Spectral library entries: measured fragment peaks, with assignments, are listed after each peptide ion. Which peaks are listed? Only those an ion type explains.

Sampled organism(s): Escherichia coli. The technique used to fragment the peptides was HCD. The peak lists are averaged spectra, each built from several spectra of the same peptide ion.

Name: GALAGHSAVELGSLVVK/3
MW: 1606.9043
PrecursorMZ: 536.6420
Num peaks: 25
129.066 32 b2
129.102 75 y1-18
130.086 33 y1-17
147.113 67 y1
173.128 36 y3^2
228.171 7 y2-18
242.150 30 b3
246.181 48 y2
266.124 16 int. AGH
300.192 8 int. SLV
345.251 17 y3
357.214 31 int. GSLV
458.333 11 y4
507.269 11 b6
545.367 14 y5
594.301 13 b7
602.389 100 y6
647.328 17 b8-18
665.339 35 b8
715.473 40 y7
764.407 27 b9
844.518 27 y8
893.448 36 b10
943.582 8 y9
1101.653 12 y11
Match confidence: secure, 99%

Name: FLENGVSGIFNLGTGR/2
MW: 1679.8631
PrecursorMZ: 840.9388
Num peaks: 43
120.081 58 imm F
129.102 10 int. GV-28
157.097 6 int. GV
172.071 4 int. NG
175.119 5 y1
215.139 2 int. LE-28
216.098 2 int. GTG
226.082 6 int. EN-18
232.140 6 y2
233.165 63 a2
243.133 5 int. LE
244.092 4 int. EN
261.159 35 b2
262.118 3 int. FN
271.140 8 int. NGV
283.103 5 int. ENG-18
301.114 8 int. ENG
357.176 3 int. LEN
372.189 3 b3-18
373.186 2 y4-17
400.182 2 int. ENGV
414.198 2 int. LENG
487.218 3 b4-17
503.293 10 y5
504.245 2 b4
544.239 9 b5-17
561.266 5 b5
617.336 14 y6
632.339 5 a6
643.308 3 b6-17
660.336 1 b6
764.404 34 y7
877.488 7 y8
934.510 35 y9
1003.529 2 y10-18
1004.521 2 y10-17
1021.542 100 y10
1120.609 14 y11
1177.631 21 y12
1274.647 3 b12-17
1291.674 21 b12
1403.695 6 y14-17
1420.715 14 y14
Match confidence: secure, 99%